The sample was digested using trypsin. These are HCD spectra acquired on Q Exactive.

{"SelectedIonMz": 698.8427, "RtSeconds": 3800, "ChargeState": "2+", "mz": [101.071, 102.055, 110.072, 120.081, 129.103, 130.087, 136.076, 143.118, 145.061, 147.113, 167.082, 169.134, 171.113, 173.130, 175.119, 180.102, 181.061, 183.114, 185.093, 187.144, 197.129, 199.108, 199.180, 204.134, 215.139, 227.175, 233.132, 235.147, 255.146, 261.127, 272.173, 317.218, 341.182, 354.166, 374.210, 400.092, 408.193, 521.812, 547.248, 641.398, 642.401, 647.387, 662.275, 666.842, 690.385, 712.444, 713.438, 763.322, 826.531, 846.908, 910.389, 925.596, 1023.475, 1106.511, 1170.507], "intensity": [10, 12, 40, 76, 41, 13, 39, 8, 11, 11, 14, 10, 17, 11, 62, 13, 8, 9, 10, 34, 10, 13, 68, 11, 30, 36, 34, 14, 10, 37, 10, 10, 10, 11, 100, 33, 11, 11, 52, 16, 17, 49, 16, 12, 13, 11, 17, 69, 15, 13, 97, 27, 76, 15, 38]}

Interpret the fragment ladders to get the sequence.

The precursor sits at m/z 698.8427 with charge 2+, so the neutral mass is 1395.671 Da.

y series read C-terminus first; origin at water plus a proton (19.018):
y1 175.119: +156.101 = R
y? 547.248: +372.129 = a gap, not read here
y? 662.275: +115.027 = D
y? 763.322: +101.047 = T
y? 910.389: +147.067 = F
y? 1023.475: +113.086 = L/I
y? 1170.507: +147.032 = M(+15.99)
Difference between MH+ and the last y ion: 226.17 = a gap consistent with L/I + L/I

Reading from the N-terminal end, the b series starts at a proton (1.007):
b2 227.175: +226.168 = a gap consistent with L/I + L/I
b3 374.210: +147.035 = M(+15.99)

From these steps alone: [226.168]M[Oxidation]LFTD[372.129]R. Any L could be I.

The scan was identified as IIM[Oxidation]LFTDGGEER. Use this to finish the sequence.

226.168: II, 226.168 by calculation
372.129: GGEE, 372.128 by calculation
Total: 1395.670 Da calculated, 1395.671 Da from the precursor.

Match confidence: 0.99
Peak labels:
E immonium 102.055
F immonium 120.081
y1 175.119
a2 199.180
b2 227.175
internal IM[Oxidation]-CO 233.132
internal IM[Oxidation] 261.127
b3 374.210
internal M[Oxidation]LF 408.193
y5 547.248
y6 662.275
precursor-CH4SO^2 666.842
y7 763.322
y8 910.389
y9 1023.475
y10-CH4SO 1106.511
y10 1170.507